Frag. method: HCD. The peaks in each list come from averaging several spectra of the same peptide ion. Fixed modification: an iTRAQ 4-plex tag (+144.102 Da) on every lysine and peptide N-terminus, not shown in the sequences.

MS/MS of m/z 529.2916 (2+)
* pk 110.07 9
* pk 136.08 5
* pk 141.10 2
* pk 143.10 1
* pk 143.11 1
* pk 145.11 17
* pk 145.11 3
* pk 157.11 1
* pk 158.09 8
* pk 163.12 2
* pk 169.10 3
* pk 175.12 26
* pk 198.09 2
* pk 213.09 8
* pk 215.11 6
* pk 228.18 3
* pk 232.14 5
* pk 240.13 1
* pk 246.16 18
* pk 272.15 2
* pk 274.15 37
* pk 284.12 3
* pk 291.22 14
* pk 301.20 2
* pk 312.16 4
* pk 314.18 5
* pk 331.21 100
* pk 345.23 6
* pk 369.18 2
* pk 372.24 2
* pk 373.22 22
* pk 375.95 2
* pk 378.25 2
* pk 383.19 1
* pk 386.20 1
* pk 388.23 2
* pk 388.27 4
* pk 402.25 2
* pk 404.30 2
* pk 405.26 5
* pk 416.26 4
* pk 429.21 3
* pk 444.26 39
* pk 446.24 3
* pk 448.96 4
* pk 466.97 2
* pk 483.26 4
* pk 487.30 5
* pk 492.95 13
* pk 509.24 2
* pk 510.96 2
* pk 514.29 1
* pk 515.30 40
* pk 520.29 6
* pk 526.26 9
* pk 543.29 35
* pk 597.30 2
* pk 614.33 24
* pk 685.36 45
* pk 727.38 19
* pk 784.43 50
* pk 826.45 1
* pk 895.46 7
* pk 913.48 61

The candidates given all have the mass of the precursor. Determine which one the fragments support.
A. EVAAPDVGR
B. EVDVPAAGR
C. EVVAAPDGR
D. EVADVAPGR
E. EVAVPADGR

Option A: EVAAPDVGR.

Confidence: 99%
Ion assignments: 331.21 is y3 | 784.43 is y8 | 685.36 is y7 | 515.30 is b4 | 444.26 is b3 | 274.15 is b1 | 543.29 is y5 | 175.12 is y1 | 614.33 is y6 | 373.22 is b2 | 727.38 is b6 | 246.16 is a1 | 145.11 is whole tag | 526.26 is y5-NH3 | 213.09 is internal-PD | 158.09 is y1-NH3 | 215.11 is y2-NH3 | 520.29 is precursor-H2O++ | 345.23 is a2 | 314.18 is y3-NH3 | 487.30 is a4 | 232.14 is y2 | 312.16 is internal-PDV | 416.26 is a3 | 446.24 is y4 | 169.10 is internal-AP | 429.21 is y4-NH3 | 284.12 is internal-APD | 597.30 is y6-NH3 | 141.10 is internal-AP-CO | 272.15 is y5++ | 369.18 is internal-PDVG | 240.13 is internal-AAP | 157.11 is y1-H2O | 826.45 is b7 | 383.19 is internal-APDV